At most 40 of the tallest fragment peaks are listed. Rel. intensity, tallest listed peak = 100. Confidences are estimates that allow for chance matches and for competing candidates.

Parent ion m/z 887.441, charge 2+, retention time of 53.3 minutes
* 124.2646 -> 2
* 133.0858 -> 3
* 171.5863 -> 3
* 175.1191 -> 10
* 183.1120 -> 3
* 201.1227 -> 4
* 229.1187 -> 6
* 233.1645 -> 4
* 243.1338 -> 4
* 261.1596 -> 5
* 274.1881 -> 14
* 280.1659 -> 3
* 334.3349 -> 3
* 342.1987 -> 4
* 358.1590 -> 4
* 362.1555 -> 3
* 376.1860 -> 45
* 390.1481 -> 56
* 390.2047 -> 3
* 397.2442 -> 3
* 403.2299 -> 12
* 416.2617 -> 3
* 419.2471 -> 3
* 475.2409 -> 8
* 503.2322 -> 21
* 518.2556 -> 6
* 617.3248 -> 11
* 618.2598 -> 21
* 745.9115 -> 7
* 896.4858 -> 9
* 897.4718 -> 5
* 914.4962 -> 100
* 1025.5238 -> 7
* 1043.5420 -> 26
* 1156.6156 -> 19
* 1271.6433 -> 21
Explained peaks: 175.12 = y1, 183.11 = internal TV-H2O, 201.12 = internal TV, 229.12 = internal LD, 233.16 = internal FL-CO, 243.13 = internal LE, 261.16 = internal FL, 274.19 = y2, 358.16 = internal DLE, 362.16 = a3, 376.19 = internal FLD, 390.15 = b3, 397.24 = internal PTVV, 403.23 = y3, 475.24 = a4, 503.23 = b4, 518.26 = y4, 617.32 = y5, 618.26 = b5, 896.49 = y8-H2O, 897.47 = y8-NH3, 914.50 = y8, 1025.52 = y9-H2O, 1043.54 = y9, 1156.62 = y10, 1271.64 = y11
Sequence: C[+39.9949]VFLDLEPTVVDEVR, favoured, 70%

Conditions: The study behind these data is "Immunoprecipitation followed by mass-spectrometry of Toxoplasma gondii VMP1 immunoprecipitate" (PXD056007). Biological source: Toxoplasma gondii RH. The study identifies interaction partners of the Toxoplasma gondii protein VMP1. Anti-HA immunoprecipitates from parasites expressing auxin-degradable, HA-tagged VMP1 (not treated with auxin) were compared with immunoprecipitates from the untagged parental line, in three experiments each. Experimental condition: strain: RH TIR1; material: tachyzoites grown in human foreskin fibroblasts; genotype: parental (RHTIR1); treatment: no auxin (IAA); time: 48 h post-infection; extract: anti-HA immunoprecipitate. The sample was digested using trypsin. Instrument and fragmentation method: Q Exactive HF, HCD.